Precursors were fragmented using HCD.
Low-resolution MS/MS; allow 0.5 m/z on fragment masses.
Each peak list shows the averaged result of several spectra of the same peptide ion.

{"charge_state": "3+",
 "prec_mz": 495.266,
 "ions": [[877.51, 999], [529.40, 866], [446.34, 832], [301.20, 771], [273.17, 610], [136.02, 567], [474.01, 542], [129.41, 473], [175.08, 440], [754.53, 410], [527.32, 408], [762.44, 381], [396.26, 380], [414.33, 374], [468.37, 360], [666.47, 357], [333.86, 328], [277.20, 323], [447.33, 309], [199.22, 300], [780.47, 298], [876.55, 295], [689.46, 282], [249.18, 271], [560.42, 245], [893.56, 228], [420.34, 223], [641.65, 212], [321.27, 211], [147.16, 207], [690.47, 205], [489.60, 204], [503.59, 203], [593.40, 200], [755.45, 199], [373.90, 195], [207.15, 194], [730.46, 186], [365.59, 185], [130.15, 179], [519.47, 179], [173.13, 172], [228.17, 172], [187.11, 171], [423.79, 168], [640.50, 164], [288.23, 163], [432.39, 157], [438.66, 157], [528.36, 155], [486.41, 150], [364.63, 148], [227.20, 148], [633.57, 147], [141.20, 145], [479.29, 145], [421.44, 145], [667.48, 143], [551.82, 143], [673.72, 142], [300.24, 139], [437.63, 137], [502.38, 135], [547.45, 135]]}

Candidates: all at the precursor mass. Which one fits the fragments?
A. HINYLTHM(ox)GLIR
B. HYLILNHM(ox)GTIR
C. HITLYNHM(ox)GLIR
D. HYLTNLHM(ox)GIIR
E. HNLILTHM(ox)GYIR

HYLILNHM(ox)GTIR (B). Matched fragment ions of the b and y series: 8 for A, 15 for B, 3 for C, 6 for D and 9 for E.

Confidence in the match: confident
Assignments:
- 446.34: y_4
- 301.20: b_2
- 273.17: a_2
- 136.02: immonium Y
- 175.08: y_1
- 754.53: b_6
- 527.32: b_4
- 396.26: b_3-H2O
- 414.33: b_3
- 447.33: y_4 iso1
- 489.60: parent-H2O+++
- 593.40: y_5
- 755.45: b_6 iso1
- 730.46: y_6
- 640.50: b_5
- 288.23: y_2
- 528.36: b_4 iso1
- 479.29: y_8++